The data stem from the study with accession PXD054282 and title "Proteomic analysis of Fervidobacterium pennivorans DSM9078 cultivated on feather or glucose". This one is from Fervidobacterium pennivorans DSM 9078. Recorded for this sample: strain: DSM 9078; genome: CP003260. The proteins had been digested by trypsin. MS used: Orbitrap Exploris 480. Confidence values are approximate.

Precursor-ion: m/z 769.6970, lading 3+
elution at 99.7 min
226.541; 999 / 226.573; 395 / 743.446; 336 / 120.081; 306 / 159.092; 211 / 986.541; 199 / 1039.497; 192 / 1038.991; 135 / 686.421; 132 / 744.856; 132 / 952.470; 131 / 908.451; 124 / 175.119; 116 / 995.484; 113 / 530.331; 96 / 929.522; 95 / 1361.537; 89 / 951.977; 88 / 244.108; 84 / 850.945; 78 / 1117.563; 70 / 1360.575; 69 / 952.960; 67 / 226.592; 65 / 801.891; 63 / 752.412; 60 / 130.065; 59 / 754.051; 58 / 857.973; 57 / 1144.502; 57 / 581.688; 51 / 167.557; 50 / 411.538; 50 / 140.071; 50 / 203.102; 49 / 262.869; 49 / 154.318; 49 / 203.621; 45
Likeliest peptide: none found
Observed mass: 2306.069 Da